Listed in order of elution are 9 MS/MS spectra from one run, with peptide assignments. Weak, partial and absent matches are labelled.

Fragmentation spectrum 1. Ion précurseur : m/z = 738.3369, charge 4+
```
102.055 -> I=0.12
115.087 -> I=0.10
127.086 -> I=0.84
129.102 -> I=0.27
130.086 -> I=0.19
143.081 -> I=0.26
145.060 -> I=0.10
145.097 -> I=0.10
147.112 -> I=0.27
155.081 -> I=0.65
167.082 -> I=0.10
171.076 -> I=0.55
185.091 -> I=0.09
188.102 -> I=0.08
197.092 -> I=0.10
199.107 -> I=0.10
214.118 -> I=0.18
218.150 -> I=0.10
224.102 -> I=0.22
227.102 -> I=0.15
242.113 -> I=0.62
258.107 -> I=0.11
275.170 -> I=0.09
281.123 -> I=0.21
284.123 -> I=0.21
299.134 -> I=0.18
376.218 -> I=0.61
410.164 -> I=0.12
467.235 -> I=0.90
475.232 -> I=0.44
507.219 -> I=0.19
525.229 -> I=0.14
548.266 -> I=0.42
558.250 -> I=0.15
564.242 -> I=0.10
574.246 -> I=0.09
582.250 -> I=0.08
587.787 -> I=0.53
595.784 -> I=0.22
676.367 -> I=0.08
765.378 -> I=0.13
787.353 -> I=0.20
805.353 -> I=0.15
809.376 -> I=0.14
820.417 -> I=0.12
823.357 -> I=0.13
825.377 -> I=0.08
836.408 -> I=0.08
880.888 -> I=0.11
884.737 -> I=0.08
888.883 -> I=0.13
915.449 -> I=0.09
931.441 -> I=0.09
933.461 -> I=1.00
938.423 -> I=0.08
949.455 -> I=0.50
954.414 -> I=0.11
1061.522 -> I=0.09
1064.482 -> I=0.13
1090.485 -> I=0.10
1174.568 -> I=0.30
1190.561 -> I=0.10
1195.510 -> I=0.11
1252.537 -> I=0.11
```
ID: GPSGPQGP[Oxidation]GGP[Oxidation]P[Oxidation]GP[Oxidation]KGNSGEP[Oxidation]GAP[Oxidation]GSKGDTGAK (very weak, 30%) / another sequence or form (moderate, 70%)
Peak identities:
| m/z | ion |
|---|---|
| 147.11 | y1+ |
| 218.15 | y2+ |
| 275.17 | y3+ |
| 376.22 | y4+ |
| 548.27 | y6+ |
| 676.37 | y7+ |
| 820.42 | y9+ |
| 933.46 | y10+ |
| 467.24 | y10++ |
| 1061.52 | y12+ |
| 1174.57 | y13+ |
| 587.79 | y13++ |
| 884.74 | y29+++ |
| 155.08 | b2+ |
| 242.11 | b3+ |
| 299.13 | b4+ |
| 888.88 | b20++ |
| 129.10 | y1-H2O+ |
| 130.09 | y1-NH3+ |
| 915.45 | y10-H2O+ |
| 224.10 | b3-H2O+ |
| 281.12 | b4-H2O+ |
| 507.22 | b6-NH3+ |
| 564.24 | b7-NH3+ |
| 787.35 | b18-NH3++ |
| 127.09 | a2+ |
| 214.12 | a3+ |
| 143.08 | int. GP[Oxidation]-CO |
| 145.06 | int. SG |
| 167.08 | int. PS-H2O |
| 171.08 | int. GP[Oxidation] |
| 185.09 | int. PS |
| 199.11 | int. P[Oxidation]P[Oxidation]-CO |
| 227.10 | int. P[Oxidation]P[Oxidation] |
| 258.11 | int. P[Oxidation]GS |
| 284.12 | int. GP[Oxidation]P[Oxidation] |
| 558.25 | int. P[Oxidation]GSKGD |
| 102.06 | immonium E |

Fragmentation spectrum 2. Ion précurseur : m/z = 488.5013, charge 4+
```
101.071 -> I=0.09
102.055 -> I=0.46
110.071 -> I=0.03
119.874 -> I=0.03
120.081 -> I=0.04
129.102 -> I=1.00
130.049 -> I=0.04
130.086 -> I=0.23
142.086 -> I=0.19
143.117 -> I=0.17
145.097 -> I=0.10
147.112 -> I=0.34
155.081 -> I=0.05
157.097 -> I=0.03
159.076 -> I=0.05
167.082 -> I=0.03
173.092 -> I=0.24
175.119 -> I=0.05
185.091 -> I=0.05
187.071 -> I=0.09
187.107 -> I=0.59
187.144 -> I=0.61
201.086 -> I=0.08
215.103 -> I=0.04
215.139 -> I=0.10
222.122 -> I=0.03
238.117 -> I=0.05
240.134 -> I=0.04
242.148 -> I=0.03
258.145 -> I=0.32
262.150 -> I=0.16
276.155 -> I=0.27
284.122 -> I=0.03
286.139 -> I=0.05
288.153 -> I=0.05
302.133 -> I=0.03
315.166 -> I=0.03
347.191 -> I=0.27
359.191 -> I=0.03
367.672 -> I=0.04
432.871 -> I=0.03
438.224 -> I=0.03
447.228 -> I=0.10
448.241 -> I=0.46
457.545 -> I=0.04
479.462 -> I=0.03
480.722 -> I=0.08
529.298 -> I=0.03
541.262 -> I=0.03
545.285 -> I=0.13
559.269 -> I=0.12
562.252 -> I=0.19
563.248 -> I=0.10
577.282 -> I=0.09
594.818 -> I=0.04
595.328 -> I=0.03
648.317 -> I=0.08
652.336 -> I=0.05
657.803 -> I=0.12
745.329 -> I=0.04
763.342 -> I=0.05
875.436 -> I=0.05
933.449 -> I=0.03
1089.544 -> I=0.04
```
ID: TLKGETTTK[Carboxymethyl]AVDAETAEK (moderate, 65%) / TLK[Carboxymethyl]GETTTKAVDAETAEK (very weak, 5%) / another sequence or form (very weak, 30%)
The peaks do not settle the modification site.
Peak identities for the first candidate:
| m/z | ion |
|---|---|
| 147.11 | y1+ |
| 276.16 | y2+ |
| 347.19 | y3+ |
| 448.24 | y4+ |
| 577.28 | y5+ |
| 648.32 | y6+ |
| 763.34 | y7+ |
| 933.45 | y9+ |
| 215.14 | b2+ |
| 529.30 | b5+ |
| 545.29 | b10++ |
| 594.82 | b11++ |
| 652.34 | b12++ |
| 129.10 | y1-H2O+ |
| 130.09 | y1-NH3+ |
| 258.15 | y2-H2O+ |
| 559.27 | y5-H2O+ |
| 745.33 | y7-H2O+ |
| 187.14 | a2+ |
| 145.10 | int. TA-CO |
| 155.08 | int. TA-H2O |
| 159.08 | int. GE-CO |
| 173.09 | int. TA |
| 187.07 | int. GE |
| 187.11 | int. VD-CO |
| 201.09 | int. AE |
| 215.10 | int. VD |
| 284.12 | int. AET-H2O |
| 286.14 | int. AVD |
| 288.15 | int. TK[Carboxymethyl] |
| 302.13 | int. AET |
| 315.17 | int. KGE |
| 359.19 | int. TK[Carboxymethyl]A |
| 102.06 | immonium E |

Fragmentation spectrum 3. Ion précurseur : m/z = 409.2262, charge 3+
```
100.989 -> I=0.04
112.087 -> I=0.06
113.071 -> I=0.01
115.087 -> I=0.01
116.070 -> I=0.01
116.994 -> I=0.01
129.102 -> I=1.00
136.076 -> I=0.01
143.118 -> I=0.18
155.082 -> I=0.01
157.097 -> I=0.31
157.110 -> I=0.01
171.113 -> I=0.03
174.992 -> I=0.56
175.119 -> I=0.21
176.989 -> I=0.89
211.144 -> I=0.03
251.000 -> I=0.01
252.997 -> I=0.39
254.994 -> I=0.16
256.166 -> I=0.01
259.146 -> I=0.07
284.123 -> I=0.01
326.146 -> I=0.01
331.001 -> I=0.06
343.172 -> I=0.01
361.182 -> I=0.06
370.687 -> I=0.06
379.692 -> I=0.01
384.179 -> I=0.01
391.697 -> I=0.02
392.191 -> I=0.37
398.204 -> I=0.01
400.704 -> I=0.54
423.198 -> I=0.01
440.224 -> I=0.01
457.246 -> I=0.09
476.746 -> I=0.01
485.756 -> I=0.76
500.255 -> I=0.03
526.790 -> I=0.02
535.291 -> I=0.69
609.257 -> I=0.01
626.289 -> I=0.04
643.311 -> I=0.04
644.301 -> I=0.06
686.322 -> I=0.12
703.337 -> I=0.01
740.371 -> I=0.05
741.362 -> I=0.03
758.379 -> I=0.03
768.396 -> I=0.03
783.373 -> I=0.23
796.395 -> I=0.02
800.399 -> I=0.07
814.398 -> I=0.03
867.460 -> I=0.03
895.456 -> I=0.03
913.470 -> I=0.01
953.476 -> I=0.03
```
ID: GVVGLPGQ[Deamidated]RGER (very strong, 98%)
Stretches of unproven order: G1-V2, P6-Q8, G10-E11
Peak identities:
| m/z | ion |
|---|---|
| 175.12 | y1+ |
| 361.18 | y3+ |
| 259.15 | y4++ |
| 800.40 | y7+ |
| 400.70 | y7++ |
| 457.25 | y8++ |
| 485.76 | y9++ |
| 535.29 | y10++ |
| 157.10 | b2+ |
| 256.17 | b3+ |
| 157.11 | y1-H2O+ |
| 343.17 | y3-H2O+ |
| 500.26 | y4-NH3+ |
| 686.32 | y6-NH3+ |
| 783.37 | y7-NH3+ |
| 391.70 | y7-H2O++ |
| 392.19 | y7-NH3++ |
| 953.48 | y9-NH3+ |
| 476.75 | y9-H2O++ |
| 129.10 | a2+ |
| 143.12 | int. GL-CO |
| 155.08 | int. PG |
| 171.11 | int. GL |
| 211.14 | int. LP |
| 284.12 | int. PGQ[Deamidated] |
| 440.22 | int. PGQ[Deamidated]R |
| 626.29 | int. PGQ[Deamidated]RGE |
| 112.09 | immonium R-NH3 |

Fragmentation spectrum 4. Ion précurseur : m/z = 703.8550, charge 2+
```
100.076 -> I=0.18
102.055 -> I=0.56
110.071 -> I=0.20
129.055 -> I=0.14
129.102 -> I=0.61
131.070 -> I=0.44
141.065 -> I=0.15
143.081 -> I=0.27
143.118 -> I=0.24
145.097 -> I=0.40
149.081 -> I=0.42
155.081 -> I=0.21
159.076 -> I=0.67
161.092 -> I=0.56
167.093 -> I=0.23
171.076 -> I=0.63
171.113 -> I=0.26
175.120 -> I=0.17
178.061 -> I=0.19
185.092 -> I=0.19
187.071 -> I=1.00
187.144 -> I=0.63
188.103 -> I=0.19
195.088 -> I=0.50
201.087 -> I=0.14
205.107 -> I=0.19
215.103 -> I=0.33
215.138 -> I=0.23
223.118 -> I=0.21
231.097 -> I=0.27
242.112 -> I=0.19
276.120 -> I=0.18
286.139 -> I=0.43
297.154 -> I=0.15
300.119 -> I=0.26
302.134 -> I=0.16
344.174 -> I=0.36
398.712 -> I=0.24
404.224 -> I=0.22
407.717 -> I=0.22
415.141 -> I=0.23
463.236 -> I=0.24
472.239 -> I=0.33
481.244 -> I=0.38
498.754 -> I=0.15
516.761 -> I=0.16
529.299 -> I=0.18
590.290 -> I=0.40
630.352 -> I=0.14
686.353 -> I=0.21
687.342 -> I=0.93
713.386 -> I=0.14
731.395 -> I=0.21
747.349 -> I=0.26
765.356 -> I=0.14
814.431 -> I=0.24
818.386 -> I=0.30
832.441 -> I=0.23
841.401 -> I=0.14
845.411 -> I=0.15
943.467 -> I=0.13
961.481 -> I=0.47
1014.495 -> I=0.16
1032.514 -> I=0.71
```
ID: TLKGETTTEAVDAA (very strong, 99%)
Stretches of unproven order: T1-L2, K3-E5
Peak identities:
| m/z | ion |
|---|---|
| 161.09 | y2+ |
| 276.12 | y3+ |
| 215.14 | b2+ |
| 529.30 | b5+ |
| 630.35 | b6+ |
| 731.40 | b7+ |
| 832.44 | b8+ |
| 961.48 | b9+ |
| 481.24 | b9++ |
| 1032.51 | b10+ |
| 516.76 | b10++ |
| 143.08 | y2-H2O+ |
| 713.39 | b7-H2O+ |
| 814.43 | b8-H2O+ |
| 407.72 | b8-H2O++ |
| 943.47 | b9-H2O+ |
| 472.24 | b9-H2O++ |
| 1014.50 | b10-H2O+ |
| 187.14 | a2+ |
| 286.14 | int. AVD |
| 302.13 | int. TEA |
| 102.06 | immonium E |

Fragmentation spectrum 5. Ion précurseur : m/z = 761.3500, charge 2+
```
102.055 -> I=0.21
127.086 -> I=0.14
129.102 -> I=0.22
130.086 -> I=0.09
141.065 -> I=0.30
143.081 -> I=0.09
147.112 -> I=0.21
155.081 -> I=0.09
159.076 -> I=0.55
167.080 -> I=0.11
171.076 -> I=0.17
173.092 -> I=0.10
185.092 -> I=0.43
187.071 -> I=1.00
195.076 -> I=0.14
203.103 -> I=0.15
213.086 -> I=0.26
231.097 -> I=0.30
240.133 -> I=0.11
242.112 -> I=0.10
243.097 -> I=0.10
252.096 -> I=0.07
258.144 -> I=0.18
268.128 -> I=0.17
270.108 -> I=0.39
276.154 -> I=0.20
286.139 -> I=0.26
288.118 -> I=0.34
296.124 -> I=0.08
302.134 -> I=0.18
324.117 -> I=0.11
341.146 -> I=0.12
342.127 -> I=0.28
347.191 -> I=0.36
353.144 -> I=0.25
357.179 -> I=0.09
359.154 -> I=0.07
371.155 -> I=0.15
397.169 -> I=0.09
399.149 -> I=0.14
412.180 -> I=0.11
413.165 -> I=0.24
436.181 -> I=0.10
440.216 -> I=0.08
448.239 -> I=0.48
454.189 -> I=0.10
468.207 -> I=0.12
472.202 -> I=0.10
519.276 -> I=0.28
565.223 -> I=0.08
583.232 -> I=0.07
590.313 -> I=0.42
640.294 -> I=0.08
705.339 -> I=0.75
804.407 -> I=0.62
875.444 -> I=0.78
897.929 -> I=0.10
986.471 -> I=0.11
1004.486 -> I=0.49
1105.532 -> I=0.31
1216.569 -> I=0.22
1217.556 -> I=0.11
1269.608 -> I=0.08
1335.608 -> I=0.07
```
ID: GETT[Formyl]TEAVDAATAEK (strong, 90%)
Stretches of unproven order: G1-E2
Peak identities:
| m/z | ion |
|---|---|
| 147.11 | y1+ |
| 276.15 | y2+ |
| 347.19 | y3+ |
| 448.24 | y4+ |
| 519.28 | y5+ |
| 590.31 | y6+ |
| 705.34 | y7+ |
| 804.41 | y8+ |
| 875.44 | y9+ |
| 1004.49 | y10+ |
| 1105.53 | y11+ |
| 187.07 | b2+ |
| 288.12 | b3+ |
| 129.10 | y1-H2O+ |
| 130.09 | y1-NH3+ |
| 258.14 | y2-H2O+ |
| 986.47 | y10-H2O+ |
| 1216.57 | y12-H2O+ |
| 1217.56 | y12-NH3+ |
| 270.11 | b3-H2O+ |
| 399.15 | b4-H2O+ |
| 159.08 | a2+ |
| 143.08 | int. AA |
| 155.08 | int. AT-H2O |
| 173.09 | int. AT |
| 203.10 | int. ET-CO |
| 213.09 | int. ET-H2O |
| 231.10 | int. ET |
| 286.14 | int. AVD |
| 302.13 | int. TEA |
| 357.18 | int. AVDA |
| 359.15 | int. DAAT |
| 102.06 | immonium E |

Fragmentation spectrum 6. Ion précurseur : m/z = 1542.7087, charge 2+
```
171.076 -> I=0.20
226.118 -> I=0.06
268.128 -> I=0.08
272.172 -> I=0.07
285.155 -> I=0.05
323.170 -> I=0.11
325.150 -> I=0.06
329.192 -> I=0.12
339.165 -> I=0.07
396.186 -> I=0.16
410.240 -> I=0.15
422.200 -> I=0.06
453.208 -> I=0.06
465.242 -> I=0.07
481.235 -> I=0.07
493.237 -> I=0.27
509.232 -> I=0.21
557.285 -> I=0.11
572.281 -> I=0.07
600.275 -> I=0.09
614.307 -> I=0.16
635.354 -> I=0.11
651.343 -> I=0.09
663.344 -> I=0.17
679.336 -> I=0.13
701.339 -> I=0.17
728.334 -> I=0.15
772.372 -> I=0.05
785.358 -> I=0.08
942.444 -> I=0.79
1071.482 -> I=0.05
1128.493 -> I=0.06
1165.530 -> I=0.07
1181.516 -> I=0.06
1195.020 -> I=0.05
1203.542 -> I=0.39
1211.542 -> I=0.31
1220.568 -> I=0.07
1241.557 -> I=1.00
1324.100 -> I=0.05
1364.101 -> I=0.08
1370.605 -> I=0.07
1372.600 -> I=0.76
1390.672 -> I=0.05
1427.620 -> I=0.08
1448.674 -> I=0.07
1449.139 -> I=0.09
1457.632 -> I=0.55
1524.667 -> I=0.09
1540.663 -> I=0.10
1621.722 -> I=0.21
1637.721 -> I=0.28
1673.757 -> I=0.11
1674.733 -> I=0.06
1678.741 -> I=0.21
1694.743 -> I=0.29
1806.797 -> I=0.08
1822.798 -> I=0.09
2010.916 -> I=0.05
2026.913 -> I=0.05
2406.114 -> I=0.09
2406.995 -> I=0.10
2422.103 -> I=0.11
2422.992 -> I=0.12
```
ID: GLP[Oxidation]GPPGAP[Oxidation]GPQGFQGPP[Oxidation]GEP[Oxidation]GEP[Oxidation]GASGPMGPR (weak, 40%) / GLP[Oxidation]GPP[Oxidation]GAPGPQGFQGPP[Oxidation]GEP[Oxidation]GEP[Oxidation]GASGPMGPR (very weak, 25%) / another sequence or form (very weak, 35%)
The peaks do not settle the modification site.
Peak identities for the first candidate:
| m/z | ion |
|---|---|
| 272.17 | y2+ |
| 329.19 | y3+ |
| 557.29 | y5+ |
| 614.31 | y6+ |
| 701.34 | y7+ |
| 772.37 | y8+ |
| 942.44 | y10+ |
| 1071.48 | y11+ |
| 1241.56 | y13+ |
| 1370.61 | y14+ |
| 1427.62 | y15+ |
| 1540.66 | y16+ |
| 1637.72 | y17+ |
| 1694.74 | y18+ |
| 1822.80 | y19+ |
| 1211.54 | y25++ |
| 1324.10 | y28++ |
| 663.34 | b8+ |
| 1390.67 | b15+ |
| 1364.10 | y29-NH3++ |
| 1449.14 | y31-NH3++ |
| 323.17 | b4-H2O+ |
| 635.35 | a8+ |
| 171.08 | int. P[Oxidation]G |
| 226.12 | int. PQ |
| 268.13 | int. P[Oxidation]GP |
| 325.15 | int. GPP[Oxidation]G |
| 339.17 | int. PGAP[Oxidation] |
| 396.19 | int. P[Oxidation]GPQ |
| 422.20 | int. P[Oxidation]GPPG |
| 453.21 | int. P[Oxidation]GPQG |
| 493.24 | int. P[Oxidation]GPPGA |
| 600.28 | int. P[Oxidation]GPQGF |

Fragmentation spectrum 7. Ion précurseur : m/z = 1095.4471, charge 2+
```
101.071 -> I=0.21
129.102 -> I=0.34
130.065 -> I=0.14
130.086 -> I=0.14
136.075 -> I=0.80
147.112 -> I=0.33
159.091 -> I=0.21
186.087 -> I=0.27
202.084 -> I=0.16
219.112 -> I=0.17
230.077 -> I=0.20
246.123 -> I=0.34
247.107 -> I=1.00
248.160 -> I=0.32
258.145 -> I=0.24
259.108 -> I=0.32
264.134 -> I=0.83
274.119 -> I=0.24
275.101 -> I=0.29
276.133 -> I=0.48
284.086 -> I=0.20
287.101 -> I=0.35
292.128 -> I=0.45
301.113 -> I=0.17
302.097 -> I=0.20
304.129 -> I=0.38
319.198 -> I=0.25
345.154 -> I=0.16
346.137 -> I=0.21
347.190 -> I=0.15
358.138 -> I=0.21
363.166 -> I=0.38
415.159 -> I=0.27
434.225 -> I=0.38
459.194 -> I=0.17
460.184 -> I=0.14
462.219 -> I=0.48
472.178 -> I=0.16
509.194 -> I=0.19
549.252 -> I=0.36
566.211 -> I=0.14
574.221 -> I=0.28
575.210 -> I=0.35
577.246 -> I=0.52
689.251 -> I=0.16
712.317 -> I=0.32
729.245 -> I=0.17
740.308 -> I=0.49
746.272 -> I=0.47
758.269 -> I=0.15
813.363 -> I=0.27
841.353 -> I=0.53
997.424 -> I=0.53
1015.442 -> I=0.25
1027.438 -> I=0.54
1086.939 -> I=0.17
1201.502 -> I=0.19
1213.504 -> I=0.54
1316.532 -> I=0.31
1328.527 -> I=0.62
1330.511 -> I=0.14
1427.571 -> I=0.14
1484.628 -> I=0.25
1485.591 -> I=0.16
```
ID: QYANDNGVDGEWT[Formyl]YDDATK (weak, 50%) / QYANDNGVDGEWTYDDAT[Formyl]K (very weak, 20%) / another sequence or form (very weak, 30%)
The peaks do not settle the modification site.
Peak identities for the first candidate:
| m/z | ion |
|---|---|
| 147.11 | y1+ |
| 248.16 | y2+ |
| 319.20 | y3+ |
| 434.23 | y4+ |
| 549.25 | y5+ |
| 712.32 | y6+ |
| 841.35 | y7+ |
| 1027.44 | y8+ |
| 1213.50 | y10+ |
| 1328.53 | y11+ |
| 1484.63 | y13+ |
| 292.13 | b2+ |
| 363.17 | b3+ |
| 129.10 | y1-H2O+ |
| 130.09 | y1-NH3+ |
| 274.12 | b2-H2O+ |
| 275.10 | b2-NH3+ |
| 345.15 | b3-H2O+ |
| 346.14 | b3-NH3+ |
| 459.19 | b4-H2O+ |
| 460.18 | b4-NH3+ |
| 574.22 | b5-H2O+ |
| 575.21 | b5-NH3+ |
| 689.25 | b6-NH3+ |
| 746.27 | b7-NH3+ |
| 101.07 | a1+ |
| 264.13 | a2+ |
| 1086.94 | precursor-NH3++ |
| 186.09 | int. AN |
| 202.08 | int. ND-CO |
| 230.08 | int. ND |
| 284.09 | int. DGE-H2O |
| 287.10 | int. DNG |
| 301.11 | int. AND |
| 302.10 | int. DGE |
| 415.16 | int. ANDN |
| 136.08 | immonium Y |
| 159.09 | immonium W |

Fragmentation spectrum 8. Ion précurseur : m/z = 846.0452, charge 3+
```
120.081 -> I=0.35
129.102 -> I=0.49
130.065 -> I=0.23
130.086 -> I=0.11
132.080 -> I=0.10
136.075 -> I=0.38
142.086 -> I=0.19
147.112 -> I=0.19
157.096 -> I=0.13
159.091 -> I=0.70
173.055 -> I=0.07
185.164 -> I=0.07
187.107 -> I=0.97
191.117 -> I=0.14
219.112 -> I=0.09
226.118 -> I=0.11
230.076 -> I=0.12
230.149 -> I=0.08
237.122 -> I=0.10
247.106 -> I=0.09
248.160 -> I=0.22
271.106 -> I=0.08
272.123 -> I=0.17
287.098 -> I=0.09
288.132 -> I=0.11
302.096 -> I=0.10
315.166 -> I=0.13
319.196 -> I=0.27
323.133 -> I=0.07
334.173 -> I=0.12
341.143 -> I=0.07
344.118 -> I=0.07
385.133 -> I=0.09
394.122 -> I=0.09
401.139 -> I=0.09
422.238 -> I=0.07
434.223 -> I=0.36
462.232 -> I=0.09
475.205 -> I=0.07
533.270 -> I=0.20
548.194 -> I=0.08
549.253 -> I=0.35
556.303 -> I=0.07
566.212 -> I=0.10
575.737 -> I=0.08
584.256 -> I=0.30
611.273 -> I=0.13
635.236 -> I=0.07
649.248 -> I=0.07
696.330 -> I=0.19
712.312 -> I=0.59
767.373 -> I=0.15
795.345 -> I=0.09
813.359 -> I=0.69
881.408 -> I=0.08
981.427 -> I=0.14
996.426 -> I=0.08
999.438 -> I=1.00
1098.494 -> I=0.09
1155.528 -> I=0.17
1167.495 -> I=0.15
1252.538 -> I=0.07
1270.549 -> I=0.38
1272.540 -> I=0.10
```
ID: AFK[Carboxymethyl]QYANDNGVDGVWTYDDATK (moderate, 70%) / another sequence or form (very weak, 30%)
Peak identities:
| m/z | ion |
|---|---|
| 147.11 | y1+ |
| 248.16 | y2+ |
| 319.20 | y3+ |
| 434.22 | y4+ |
| 549.25 | y5+ |
| 712.31 | y6+ |
| 813.36 | y7+ |
| 999.44 | y8+ |
| 1098.49 | y9+ |
| 1155.53 | y10+ |
| 1270.55 | y11+ |
| 219.11 | b2+ |
| 533.27 | b4+ |
| 696.33 | b5+ |
| 767.37 | b6+ |
| 881.41 | b7+ |
| 996.43 | b8+ |
| 1167.50 | b10+ |
| 584.26 | b10++ |
| 129.10 | y1-H2O+ |
| 130.09 | y1-NH3+ |
| 230.15 | y2-H2O+ |
| 795.35 | y7-H2O+ |
| 981.43 | y8-H2O+ |
| 1252.54 | y11-H2O+ |
| 575.74 | b10-NH3++ |
| 191.12 | a2+ |
| 157.10 | int. GV |
| 173.06 | int. DG |
| 230.08 | int. ND |
| 272.12 | int. GVD |
| 287.10 | int. DNG |
| 288.13 | int. WT |
| 302.10 | int. DDA |
| 315.17 | int. K[Carboxymethyl]Q |
| 334.17 | int. FK[Carboxymethyl] |
| 344.12 | int. NDN |
| 394.12 | int. YDD |
| 401.14 | int. NDNG |
| 462.23 | int. FK[Carboxymethyl]Q |
| 120.08 | immonium F |
| 136.08 | immonium Y |
| 159.09 | immonium W |

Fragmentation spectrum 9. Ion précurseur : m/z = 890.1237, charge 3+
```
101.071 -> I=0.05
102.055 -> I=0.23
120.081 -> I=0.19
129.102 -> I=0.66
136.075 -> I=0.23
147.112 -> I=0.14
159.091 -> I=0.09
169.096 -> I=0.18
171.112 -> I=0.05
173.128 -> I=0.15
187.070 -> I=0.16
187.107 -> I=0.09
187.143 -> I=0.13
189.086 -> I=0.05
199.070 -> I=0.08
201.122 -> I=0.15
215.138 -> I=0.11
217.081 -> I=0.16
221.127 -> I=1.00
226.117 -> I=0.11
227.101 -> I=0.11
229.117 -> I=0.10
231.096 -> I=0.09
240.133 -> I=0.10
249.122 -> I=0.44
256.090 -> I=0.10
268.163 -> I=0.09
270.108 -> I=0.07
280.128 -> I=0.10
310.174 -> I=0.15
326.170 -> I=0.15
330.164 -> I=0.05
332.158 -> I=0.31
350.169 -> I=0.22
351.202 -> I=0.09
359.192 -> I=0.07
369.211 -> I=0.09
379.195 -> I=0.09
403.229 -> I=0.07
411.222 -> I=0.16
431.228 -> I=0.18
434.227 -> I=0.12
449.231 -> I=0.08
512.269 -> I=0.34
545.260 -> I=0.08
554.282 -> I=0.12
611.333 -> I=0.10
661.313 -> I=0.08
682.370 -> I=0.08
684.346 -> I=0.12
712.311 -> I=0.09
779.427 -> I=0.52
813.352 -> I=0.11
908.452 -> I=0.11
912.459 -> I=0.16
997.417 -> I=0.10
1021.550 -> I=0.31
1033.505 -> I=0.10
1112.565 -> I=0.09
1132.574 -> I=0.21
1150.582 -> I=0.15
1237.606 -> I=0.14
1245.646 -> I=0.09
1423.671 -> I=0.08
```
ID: TFTVTEKPEVIDASELT[Formyl]PAVTTYK (strong, 90%)
Stretches of unproven order: T1-F2, T5-E9, D12-A13, L16-T17
Peak identities:
| m/z | ion |
|---|---|
| 147.11 | y1+ |
| 310.17 | y2+ |
| 411.22 | y3+ |
| 512.27 | y4+ |
| 611.33 | y5+ |
| 682.37 | y6+ |
| 779.43 | y7+ |
| 1021.55 | y9+ |
| 1150.58 | y10+ |
| 1237.61 | y11+ |
| 1423.67 | y13+ |
| 249.12 | b2+ |
| 350.17 | b3+ |
| 449.23 | b4+ |
| 1033.51 | b9+ |
| 1132.57 | b10+ |
| 129.10 | y1-H2O+ |
| 332.16 | b3-H2O+ |
| 431.23 | b4-H2O+ |
| 661.31 | b6-H2O+ |
| 221.13 | a2+ |
| 169.10 | int. PA |
| 171.11 | int. AV |
| 173.13 | int. TV-CO |
| 187.07 | int. DA |
| 189.09 | int. SE-CO |
| 199.07 | int. SE-H2O |
| 201.12 | int. TV |
| 217.08 | int. SE |
| 227.10 | int. PE |
| 229.12 | int. EV |
| 231.10 | int. TE |
| 268.16 | int. PAV |
| 326.17 | int. PEV |
| 330.16 | int. VTE |
| 359.19 | int. TEK |
| 369.21 | int. PAVT |
| 554.28 | int. PEVID |
| 102.06 | immonium E |
| 120.08 | immonium F |
| 136.08 | immonium Y |

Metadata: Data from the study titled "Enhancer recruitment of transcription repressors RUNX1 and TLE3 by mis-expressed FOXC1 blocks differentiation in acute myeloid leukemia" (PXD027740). This one is from Homo sapiens. The study asks how mis-expressed FOXC1 blocks monocyte/macrophage differentiation in acute myeloid leukemia. RIME (rapid immunoprecipitation mass spectrometry of endogenous protein) with a FOXC1 antibody versus an IgG isotype control was used to identify FOXC1 chromatin-associated interaction partners in the Fujioka AML cell line and in primary AML cells. Cells double crosslinked (DSG, formaldehyde), nuclear lysate sonicated, immunoprecipitated with FOXC1 or IgG on Protein G Dynabeads, on-bead trypsin digestion, C18 cleanup; Dionex UltiMate 3000 nanoLC with Q Exactive, full MS 70K, HCD MS2 35K; SequestHT search. Conditions of this sample: strain: Fujioka; material: cultured cells, crosslinked nuclear lysate; clinical group: acute myeloid leukemia; treatment: IgG isotype control pull-down; extract: RIME immunoprecipitate. The proteins underwent trypsin digestion. Fragmentation was carried out by HCD, with Q Exactive as the instrument.